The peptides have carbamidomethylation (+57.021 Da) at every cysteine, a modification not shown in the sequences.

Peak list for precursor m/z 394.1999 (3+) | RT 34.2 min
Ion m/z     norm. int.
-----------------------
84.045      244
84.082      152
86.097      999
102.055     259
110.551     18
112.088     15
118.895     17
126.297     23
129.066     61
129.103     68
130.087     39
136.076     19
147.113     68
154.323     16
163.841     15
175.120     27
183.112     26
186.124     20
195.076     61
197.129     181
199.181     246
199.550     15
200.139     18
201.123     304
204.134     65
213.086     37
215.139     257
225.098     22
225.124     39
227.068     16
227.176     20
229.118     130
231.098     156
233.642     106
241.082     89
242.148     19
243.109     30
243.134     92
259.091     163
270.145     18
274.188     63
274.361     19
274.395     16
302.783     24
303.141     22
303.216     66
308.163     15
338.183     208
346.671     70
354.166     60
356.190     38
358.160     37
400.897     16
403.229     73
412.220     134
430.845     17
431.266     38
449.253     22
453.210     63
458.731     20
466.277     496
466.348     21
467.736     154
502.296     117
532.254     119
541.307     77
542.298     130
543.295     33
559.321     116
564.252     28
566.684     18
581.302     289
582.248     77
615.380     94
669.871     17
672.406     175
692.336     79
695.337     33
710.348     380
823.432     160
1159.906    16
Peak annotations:
147.113  y1
303.216  y2
466.277  y3
233.642  y3²⁺
581.302  y4
710.348  y5
823.432  y6
412.220  y6²⁺
229.118  b2
358.160  b3
129.103  y1-H2O
130.087  y1-NH3
449.253  y3-NH3
692.336  y5-H2O
346.671  y5-H2O²⁺
467.736  y7-H2O²⁺
532.254  y8-H2O²⁺
201.123  a2
215.139  internal-EL-CO
225.124  internal-EL-H2O
231.098  internal-EE-CO
241.082  internal-EE-H2O
243.134  internal-EL
259.091  internal-EE
84.045  Imm-E-H2O
84.082  Imm-K-NH3
86.097  Imm-L/I
102.055  Imm-E
112.088  Imm-R-NH3
136.076  Imm-Y
Hits:
  VEELEDYRK [99%]
Modifications: none | Formula: C51H81N13O19 | Calculated monoisotopic mass: 1179.5772 Da | Precursor error: +0.6 ppm | Backbone bonds with an ion: 7 of 8 | From protein: Titin (sls, Q9I7U4) | Position in protein: 865-873 | Taxon: Drosophila melanogaster | Precursor neutral mass: 1179.578 Da | Residues the ladder does not order: V1-E2

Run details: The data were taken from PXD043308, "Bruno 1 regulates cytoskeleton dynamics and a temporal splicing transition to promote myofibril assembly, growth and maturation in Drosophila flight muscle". This one is from Drosophila melanogaster. Protein cleavage by trypsin. Spectra from Q Exactive HF, fragmentation method HCD.